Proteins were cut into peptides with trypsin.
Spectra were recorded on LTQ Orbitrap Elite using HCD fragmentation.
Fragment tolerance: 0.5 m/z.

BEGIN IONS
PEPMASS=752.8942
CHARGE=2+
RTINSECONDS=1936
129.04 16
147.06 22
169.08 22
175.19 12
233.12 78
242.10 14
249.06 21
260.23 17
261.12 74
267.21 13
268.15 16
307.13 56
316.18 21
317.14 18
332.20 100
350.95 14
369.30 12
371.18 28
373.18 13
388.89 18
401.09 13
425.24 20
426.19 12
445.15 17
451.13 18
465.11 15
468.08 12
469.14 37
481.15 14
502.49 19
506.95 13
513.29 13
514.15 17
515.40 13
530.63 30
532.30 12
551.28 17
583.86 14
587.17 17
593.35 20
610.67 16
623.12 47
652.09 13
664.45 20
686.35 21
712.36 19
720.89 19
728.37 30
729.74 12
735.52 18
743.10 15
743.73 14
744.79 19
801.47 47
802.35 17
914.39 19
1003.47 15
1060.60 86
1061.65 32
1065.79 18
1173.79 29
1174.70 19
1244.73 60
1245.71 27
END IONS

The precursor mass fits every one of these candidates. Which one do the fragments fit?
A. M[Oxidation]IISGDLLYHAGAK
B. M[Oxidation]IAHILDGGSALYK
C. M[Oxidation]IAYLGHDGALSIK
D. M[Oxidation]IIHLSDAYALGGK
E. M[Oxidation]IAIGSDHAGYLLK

E, that is, M[Oxidation]IAIGSDHAGYLLK. b and y ions matched: 4 for A, 8 for B, 10 for C, 7 for D and 18 for E.

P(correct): 99%
Annotation:
y1: 147.06
a2: 233.12
y2: 260.23
b2: 261.12
b3: 332.20
y3: 373.18
b4: 445.15
b5 or y9^2: 502.49
y10^2: 530.63
y5: 593.35
y12^2: 623.12
y6: 664.45
b7-H2O: 686.35
y7: 801.47
y7+i: 802.35
y9: 1003.47
y10: 1060.60
y10+i: 1061.65
y11: 1173.79
y11+i: 1174.70
y12: 1244.73